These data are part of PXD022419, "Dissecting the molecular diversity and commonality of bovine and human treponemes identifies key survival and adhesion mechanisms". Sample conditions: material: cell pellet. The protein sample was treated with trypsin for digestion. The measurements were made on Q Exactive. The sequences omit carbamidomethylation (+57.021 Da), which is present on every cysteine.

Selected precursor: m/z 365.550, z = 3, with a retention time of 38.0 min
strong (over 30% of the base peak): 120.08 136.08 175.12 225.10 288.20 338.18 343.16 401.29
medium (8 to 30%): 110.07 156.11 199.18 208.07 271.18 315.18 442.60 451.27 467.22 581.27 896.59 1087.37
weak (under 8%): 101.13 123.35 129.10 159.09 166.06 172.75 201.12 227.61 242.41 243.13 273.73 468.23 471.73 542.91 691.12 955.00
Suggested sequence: SHIENIIIR (confidence 0.99)
Mods: none
Elemental formula: C48H83N15O14
Share of listed intensity explained: 58%
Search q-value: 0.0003
Order not fixed by the main ion series: S1-H2
Annotation:
| m/z | ion |
|---|---|
| 110.07 | imm H |
| 175.12 | y1 |
| 225.10 | b2 |
| 243.13 | IE internal |
| 271.18 | y2-NH3 |
| 288.20 | y2 |
| 338.18 | b3 |
| 401.29 | y3 |
| 467.22 | b4 |
| 581.27 | b5 |